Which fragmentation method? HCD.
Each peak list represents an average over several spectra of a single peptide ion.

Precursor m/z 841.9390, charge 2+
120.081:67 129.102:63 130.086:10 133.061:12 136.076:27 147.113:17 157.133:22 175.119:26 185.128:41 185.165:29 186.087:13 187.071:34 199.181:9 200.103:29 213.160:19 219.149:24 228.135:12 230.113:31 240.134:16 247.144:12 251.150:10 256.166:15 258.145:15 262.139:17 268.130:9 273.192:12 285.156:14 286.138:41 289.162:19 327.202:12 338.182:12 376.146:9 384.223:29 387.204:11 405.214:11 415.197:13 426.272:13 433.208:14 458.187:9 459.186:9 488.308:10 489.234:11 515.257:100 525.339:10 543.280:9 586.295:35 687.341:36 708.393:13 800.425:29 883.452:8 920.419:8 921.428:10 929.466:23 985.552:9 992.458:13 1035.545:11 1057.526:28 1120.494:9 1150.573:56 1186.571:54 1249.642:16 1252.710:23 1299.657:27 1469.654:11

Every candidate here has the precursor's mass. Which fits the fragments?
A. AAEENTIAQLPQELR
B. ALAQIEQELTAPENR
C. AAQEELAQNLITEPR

Answer: B

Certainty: confident, 99%
Labelled peaks:
157.133  a2
175.119  y1
185.128  b2
200.103  int(AQ)
256.166  b3
289.162  y2
384.223  b4
426.272  int(LAQI)
515.257  y4
586.295  y5
687.341  y6
800.425  y7
883.452  b8
929.466  y8
1057.526  y9
1186.571  y10
1299.657  y11